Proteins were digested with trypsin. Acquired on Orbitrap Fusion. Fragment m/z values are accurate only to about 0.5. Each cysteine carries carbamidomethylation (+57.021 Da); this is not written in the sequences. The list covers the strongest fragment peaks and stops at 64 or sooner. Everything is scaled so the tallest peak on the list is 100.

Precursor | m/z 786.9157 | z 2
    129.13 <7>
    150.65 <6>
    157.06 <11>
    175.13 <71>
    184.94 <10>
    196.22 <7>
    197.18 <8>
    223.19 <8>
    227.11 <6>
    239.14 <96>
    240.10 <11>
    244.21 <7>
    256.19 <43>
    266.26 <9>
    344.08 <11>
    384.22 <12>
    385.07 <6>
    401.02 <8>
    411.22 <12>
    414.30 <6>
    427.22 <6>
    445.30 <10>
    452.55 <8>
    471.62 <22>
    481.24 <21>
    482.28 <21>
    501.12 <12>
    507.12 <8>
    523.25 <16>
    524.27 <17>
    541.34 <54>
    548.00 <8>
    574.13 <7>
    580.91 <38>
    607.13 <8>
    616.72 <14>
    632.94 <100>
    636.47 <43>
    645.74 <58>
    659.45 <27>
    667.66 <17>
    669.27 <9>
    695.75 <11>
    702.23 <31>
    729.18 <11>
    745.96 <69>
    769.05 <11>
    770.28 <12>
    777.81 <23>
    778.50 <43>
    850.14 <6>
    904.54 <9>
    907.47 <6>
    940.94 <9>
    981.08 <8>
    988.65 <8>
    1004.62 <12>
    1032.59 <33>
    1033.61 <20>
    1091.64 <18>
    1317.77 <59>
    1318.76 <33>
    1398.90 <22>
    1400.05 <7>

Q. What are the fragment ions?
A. y1 175.13, y5 541.34, y6 669.27, y8 907.47, y10 1091.64, y12 1317.77, y12++ 659.45, b2 256.19, b4 482.28, b7++ 384.22, b8 904.54, b9 1032.59, b13 1398.90, y1-H2O 157.06, y4-NH3 427.22, y5-H2O 523.25, y5-NH3 524.27, y8-H2O++ 445.30, b2-NH3 239.14, a9 1004.62, parent-H2O++ 777.81, b9 isotope 1033.61, y12 isotope 1318.76, b13 isotope 1400.05

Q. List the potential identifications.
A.
1) VRPEAITHQPPGDR (prob. 0.99)

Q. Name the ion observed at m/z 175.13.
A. The annotation at m/z 175.13 is y1, which stands for the last residue (R), charge 1+.

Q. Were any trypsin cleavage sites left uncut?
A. Zero missed sites.